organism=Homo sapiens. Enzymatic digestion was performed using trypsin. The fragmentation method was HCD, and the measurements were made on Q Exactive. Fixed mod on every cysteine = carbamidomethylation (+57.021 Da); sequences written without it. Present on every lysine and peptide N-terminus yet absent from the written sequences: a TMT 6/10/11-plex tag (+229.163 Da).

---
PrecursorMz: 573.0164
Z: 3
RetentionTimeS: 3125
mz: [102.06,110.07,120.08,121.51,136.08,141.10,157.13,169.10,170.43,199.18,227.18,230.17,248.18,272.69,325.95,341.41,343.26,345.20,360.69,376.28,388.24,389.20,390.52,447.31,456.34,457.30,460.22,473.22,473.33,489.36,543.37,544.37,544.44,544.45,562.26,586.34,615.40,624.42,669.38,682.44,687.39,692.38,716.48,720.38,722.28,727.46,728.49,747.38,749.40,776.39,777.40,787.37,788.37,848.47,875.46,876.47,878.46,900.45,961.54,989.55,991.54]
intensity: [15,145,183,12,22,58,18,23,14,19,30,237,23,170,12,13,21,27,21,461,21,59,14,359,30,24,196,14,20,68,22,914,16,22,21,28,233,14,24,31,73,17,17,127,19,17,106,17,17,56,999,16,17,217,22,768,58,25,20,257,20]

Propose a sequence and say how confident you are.
DDLFGVILAPAK
Certainty: 99%

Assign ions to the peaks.
777.40 b5+, 544.37 y3+, 876.47 b6+, 376.28 y1+, 447.31 y2+, 989.55 b7+, 230.17 whole tag, 615.40 y4+, 848.47 a6+, 460.22 b2+, 120.08 imm. F, 272.69 y3++, 720.38 b4+, 728.49 y5+, 141.10 internal AP-CO, 227.18 internal IL, 345.20 b1+, 169.10 internal AP, 199.18 internal IL-CO, 692.38 a4+, 749.40 a5+

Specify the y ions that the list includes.
y1, y2, y3, y4 and y5.

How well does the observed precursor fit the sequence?
Calculated m/z: 573.0149; error: +2.7 ppm.